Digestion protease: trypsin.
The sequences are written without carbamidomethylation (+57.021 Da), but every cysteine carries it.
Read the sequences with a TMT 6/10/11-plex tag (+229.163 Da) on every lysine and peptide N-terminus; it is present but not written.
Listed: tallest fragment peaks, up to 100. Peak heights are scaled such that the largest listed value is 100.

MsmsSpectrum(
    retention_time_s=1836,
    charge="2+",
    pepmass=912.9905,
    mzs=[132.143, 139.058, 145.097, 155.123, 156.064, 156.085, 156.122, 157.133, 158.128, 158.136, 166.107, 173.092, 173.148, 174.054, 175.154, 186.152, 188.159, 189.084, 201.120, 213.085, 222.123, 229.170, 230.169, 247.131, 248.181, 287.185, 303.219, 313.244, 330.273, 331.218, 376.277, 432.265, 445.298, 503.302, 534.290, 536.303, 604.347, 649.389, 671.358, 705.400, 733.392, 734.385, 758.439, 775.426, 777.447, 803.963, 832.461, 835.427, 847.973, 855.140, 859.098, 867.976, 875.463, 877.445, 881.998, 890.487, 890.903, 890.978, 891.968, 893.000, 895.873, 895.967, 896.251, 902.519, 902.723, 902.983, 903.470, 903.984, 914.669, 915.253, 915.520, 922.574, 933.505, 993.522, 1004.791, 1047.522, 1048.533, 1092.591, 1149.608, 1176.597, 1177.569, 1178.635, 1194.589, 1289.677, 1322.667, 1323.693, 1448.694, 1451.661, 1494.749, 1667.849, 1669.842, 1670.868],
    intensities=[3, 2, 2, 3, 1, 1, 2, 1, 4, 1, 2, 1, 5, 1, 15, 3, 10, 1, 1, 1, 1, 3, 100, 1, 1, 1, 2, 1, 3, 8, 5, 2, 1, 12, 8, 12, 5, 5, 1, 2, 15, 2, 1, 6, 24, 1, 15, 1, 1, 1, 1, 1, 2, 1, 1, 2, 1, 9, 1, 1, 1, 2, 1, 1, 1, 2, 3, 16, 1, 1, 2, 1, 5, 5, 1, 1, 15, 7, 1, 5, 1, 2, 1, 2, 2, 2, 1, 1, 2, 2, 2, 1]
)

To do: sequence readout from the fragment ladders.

The precursor at m/z 912.9905, charge 2+, has a neutral mass of 1823.966 Da.

The y series is read from the C-terminus and starts from water plus a proton (19.018):
y1 376.277: +357.259 = K(+229.16)
y2 536.303: +160.026 = C(+57.02)
y3 649.389: +113.086 = L/I
y4 777.447: +128.058 = Q
y6 993.522: +216.075 = possibly D + T, or E + S (order not shown)
y7 1092.591: +99.069 = V
y9 1322.667: +230.076 = possibly E + T (order not shown)
y11 1494.749: +172.082 = possibly A + T (order not shown)
Gap between the last y ion and the whole peptide (MH+): 330.22 = T with the terminal +229.16

b fragments, read from the N-terminus, starting with one proton (1.007):
b1 331.218: +330.211 = T with the terminal +229.16
b2 432.265: +101.047 = T
b3 503.302: +71.037 = A
b4 604.347: +101.045 = T
b5 733.392: +129.045 = E
b6 832.461: +99.069 = V
b7 933.505: +101.044 = T
b8 1048.533: +115.028 = D
b9 1176.597: +128.064 = Q
b10 1289.677: +113.080 = L/I
From the last b ion to the whole peptide (MH+, less water): 517.29 = possibly C(+57.02) + K(+229.16) (order not shown)

matched_peptide = TTATEVTDQICK; calculated_mass = 1823.970 Da. The steps do not tell L from I, so the letters chosen there are not shown by the ladders.

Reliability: 99%
Annotation:
| m/z | ion |
|---|---|
| 230.169 | cleaved tag |
| 303.219 | a1 |
| 331.218 | b1 |
| 376.277 | y1 |
| 432.265 | b2 |
| 503.302 | b3 |
| 536.303 | y2 |
| 604.347 | b4 |
| 649.389 | y3 |
| 705.400 | a5 |
| 733.392 | b5 |
| 777.447 | y4 |
| 832.461 | b6 |
| 903.984 | parent-H2O²⁺ |
| 933.505 | b7 |
| 993.522 | y6 |
| 1048.533 | b8 |
| 1092.591 | y7 |
| 1176.597 | b9 |
| 1289.677 | b10 |
| 1322.667 | y9 |
| 1494.749 | y11 |